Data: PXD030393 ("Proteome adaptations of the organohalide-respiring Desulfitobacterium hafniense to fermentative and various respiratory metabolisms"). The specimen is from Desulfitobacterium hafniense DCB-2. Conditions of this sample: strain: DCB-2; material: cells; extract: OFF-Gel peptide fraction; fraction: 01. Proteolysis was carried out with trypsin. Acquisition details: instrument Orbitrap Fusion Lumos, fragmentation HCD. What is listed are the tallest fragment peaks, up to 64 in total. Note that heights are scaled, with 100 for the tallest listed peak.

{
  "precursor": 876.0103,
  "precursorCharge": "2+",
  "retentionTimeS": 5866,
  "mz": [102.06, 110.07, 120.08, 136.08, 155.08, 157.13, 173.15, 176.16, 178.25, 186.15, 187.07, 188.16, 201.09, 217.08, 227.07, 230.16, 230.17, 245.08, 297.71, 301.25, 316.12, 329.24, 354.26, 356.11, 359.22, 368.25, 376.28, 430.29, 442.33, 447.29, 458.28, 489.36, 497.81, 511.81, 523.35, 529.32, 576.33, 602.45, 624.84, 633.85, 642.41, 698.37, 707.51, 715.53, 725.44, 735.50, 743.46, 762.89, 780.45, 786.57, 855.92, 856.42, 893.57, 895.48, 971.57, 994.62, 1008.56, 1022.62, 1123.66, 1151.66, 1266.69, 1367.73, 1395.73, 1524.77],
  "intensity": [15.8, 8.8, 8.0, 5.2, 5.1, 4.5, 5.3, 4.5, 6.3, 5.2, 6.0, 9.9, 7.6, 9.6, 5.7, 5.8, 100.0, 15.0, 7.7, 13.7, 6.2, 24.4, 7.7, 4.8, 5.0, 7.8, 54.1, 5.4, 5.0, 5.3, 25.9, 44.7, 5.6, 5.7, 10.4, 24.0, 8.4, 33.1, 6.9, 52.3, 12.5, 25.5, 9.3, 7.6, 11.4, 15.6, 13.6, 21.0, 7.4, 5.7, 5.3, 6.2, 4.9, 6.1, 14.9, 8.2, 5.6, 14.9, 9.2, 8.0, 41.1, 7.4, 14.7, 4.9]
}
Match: [TMT6plex]-VEALTIDQEFK[TMT6plex]
Assignment confidence: 99%
Competing matches: n/a
Chemical formula: C74[13C]8H133N15[15N]2O24
Theoretical neutral mass: 1749.9918 Da
Matched intensity: 40%
Bonds covered: 9 of 10
From protein: Nuclease SbcCD subunit C (Dhaf_0760, B8FW38)
Stretches of unproven order: Q8-E9
Assignments: E immonium = 102.06, F immonium = 120.08, whole tag = 230.17, a1 = 301.25, b1 = 329.24, y1 = 376.28, a2 = 430.29, b2 = 458.28, y2 = 523.35, b3 = 529.32, b4 = 642.41, b5-H2O = 725.44, b5 = 743.46, y4 = 780.45, y5 = 895.48, b7 = 971.57, y6 = 1008.56